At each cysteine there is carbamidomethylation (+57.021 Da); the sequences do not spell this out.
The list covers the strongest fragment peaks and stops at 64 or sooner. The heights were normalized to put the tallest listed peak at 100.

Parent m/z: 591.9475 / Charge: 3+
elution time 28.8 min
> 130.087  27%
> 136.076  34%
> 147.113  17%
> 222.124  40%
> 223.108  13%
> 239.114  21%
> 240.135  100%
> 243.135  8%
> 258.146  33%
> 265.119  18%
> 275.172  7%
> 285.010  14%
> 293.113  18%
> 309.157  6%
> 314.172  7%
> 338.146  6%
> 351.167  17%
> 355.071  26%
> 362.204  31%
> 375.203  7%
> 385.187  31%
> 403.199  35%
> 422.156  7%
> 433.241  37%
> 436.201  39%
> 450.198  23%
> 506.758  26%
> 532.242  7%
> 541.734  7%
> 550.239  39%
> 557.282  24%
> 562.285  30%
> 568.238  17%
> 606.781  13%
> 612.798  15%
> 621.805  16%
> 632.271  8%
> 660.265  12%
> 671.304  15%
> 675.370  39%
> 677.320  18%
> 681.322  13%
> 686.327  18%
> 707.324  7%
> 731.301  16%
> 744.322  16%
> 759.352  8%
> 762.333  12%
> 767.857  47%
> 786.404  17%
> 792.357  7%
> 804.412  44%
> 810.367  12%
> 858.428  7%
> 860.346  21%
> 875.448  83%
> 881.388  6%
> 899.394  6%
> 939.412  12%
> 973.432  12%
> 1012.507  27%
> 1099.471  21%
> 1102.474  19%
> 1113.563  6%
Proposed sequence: (-17.03)-QKYEETHAELEASQK - 99%
Elemental formula: C76H116N20O29 | Theoretical neutral mass: 1772.8217 Da | Explained intensity: 80% | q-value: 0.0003 | Measured neutral mass: 1772.821 Da | Stretches of unproven order: Q1-K2
Fragment matches: y1+ (147.113) | y2+ (275.172) | y3+ (362.204) | y4+ (433.241) | y5+ (562.285) | y6+ (675.370) | y7+ (804.412) | y8+ (875.448) | y9+ (1012.507) | y9++ (506.758) | y10+ (1113.563) | y10++ (557.282) | y11++ (621.805) | y12++ (686.327) | y13++ (767.857) | b2+ (240.135) | b3+ (403.199) | b4+ (532.242) | b6+ (762.333) | b7+ (899.394) | b7++ (450.198) | b9+ (1099.471) | b9++ (550.239) | b10++ (606.781) | b11++ (671.304) | y1-NH3+ (130.087) | y2-NH3+ (258.146) | y7-H2O+ (786.404) | y8-NH3+ (858.428) | y11-H2O++ (612.798) | y12-H2O++ (677.320) | b2-H2O+ (222.124) | b2-NH3+ (223.108) | b3-H2O+ (385.187) | b6-H2O+ (744.322) | b7-H2O+ (881.388) | a3+ (375.203) | TH internal (239.114) | EL internal (243.135) | YE-CO internal (265.119) | YE internal (293.113) | AEL internal (314.172) | HAE internal (338.146) | YEE internal (422.156) | Y immonium (136.076)

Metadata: The analysed material came from Mus musculus. Recorded for this sample: material: soleus muscle fiber sarcoplasm, laser-microdissected; extract: tryptic digest. Cleavage enzyme: trypsin. The data come from Q Exactive.